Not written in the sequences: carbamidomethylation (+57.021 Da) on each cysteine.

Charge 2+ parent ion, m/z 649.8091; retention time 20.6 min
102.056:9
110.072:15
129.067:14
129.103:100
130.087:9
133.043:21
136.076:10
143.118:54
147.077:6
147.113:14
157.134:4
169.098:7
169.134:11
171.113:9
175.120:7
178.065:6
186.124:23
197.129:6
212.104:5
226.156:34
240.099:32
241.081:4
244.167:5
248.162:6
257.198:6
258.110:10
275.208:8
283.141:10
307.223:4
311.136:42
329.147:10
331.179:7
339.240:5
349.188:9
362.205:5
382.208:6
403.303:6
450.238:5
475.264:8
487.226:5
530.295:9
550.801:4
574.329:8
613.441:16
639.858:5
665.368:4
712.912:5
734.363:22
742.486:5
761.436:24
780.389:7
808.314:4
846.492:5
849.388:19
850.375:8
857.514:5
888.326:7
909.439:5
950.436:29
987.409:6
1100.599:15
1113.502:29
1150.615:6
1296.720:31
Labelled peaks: 175.120 is y1+ | 475.264 is y4+ | 574.329 is y5+ | 734.363 is y6+ | 849.388 is y7+ | 950.436 is y8+ | 1113.502 is y9+ | 186.124 is b2+ | 349.188 is b3+ | 450.238 is b4+ | 169.098 is b2-NH3+ | 331.179 is b3-H2O+ | 133.043 is C(cam) immonium | 136.076 is Y immonium
Proposed peptide: GKYTDCVTQAR
Conf.: 99%
Runners-up: n/a
Modifications: only the fixed ones
Intensity explained: 24%
Bonds covered: 7 of 10
Stretches of unproven order: G1-K2, T8-A10

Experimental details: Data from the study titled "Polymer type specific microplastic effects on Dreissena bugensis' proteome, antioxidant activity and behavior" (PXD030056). The sample analysed here came from Dreissena rostriformis bugensis. Sample conditions: material: digestive gland. Proteolysis was carried out with trypsin. The spectra were recorded on Q Exactive HF-X.